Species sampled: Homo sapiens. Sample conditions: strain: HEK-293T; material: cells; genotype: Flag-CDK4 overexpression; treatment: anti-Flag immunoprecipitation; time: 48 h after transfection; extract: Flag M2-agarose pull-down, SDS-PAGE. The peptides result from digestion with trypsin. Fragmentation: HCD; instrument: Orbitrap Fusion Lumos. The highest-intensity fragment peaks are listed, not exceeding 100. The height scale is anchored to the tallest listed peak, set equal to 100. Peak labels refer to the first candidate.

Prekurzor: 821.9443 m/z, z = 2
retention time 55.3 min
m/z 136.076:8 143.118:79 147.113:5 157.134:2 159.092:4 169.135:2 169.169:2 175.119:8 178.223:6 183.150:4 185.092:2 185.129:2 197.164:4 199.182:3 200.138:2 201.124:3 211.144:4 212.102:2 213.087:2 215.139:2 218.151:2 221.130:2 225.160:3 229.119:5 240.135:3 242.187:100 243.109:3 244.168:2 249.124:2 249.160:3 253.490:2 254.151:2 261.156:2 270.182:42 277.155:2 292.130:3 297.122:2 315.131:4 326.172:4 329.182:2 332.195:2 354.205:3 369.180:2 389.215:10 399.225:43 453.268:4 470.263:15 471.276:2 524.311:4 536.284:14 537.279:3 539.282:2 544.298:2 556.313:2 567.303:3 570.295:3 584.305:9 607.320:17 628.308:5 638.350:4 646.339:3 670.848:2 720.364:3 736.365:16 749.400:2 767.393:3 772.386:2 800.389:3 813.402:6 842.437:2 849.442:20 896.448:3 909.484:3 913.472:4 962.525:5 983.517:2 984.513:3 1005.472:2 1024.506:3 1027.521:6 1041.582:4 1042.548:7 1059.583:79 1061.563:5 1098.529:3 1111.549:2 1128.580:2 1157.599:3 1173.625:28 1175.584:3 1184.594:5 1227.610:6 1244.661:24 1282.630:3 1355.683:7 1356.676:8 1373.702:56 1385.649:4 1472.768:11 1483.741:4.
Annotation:
m/z 147.113: y1+ +K
m/z 218.151: y2+ +A
m/z 332.195: y3+ +N
m/z 389.215: y4+ +G
m/z 536.284: y5+ +F
m/z 607.320: y6+ +A
m/z 736.365: y7+ +E
m/z 849.442: y8+ +L
m/z 962.525: y9+ +L
m/z 1059.583: y10+ +P
m/z 1173.625: y11+ +N
m/z 1244.661: y12+ +A
m/z 1373.702: y13+ +E
m/z 1472.768: y14+ +V
m/z 270.182: b2+ +[+57.0215]-IV
m/z 399.225: b3+ +E
m/z 470.263: b4+ +A
m/z 584.305: b5+ +N
m/z 200.138: y2-H2O+
m/z 201.124: y2-NH3+
m/z 1041.582: y10-H2O+
m/z 1042.548: y10-NH3+
m/z 1355.683: y13-H2O+
m/z 1356.676: y13-NH3+
m/z 143.118: a1+
m/z 242.187: a2+
m/z 556.313: a5+
m/z 183.150: int. PL-CO
m/z 211.144: int. PL
m/z 212.102: int. NP
m/z 229.119: int. VE
m/z 243.109: int. GNA
m/z 297.122: int. EAN-H2O
m/z 315.131: int. EAN
m/z 453.268: int. PLLE
m/z 524.311: int. PLLEA
Best match: [+57.0215]-IVEANPLLEAFGNAK
Est. probability: 85%
Not ruled out: something else - 15%
Modifications: carbamidomethylation on the N-terminus
Molecular formula: C74H119N19O23
Calculated monoisotopic mass: 1641.8726 Da
Matched intensity: 76%
Protein: Unconventional myosin-VI (MYO6, Q9UM54)
Location: 182-196
Organism: Homo sapiens
Precursor neutral mass: 1641.874 Da
Order not fixed by the main ion series: none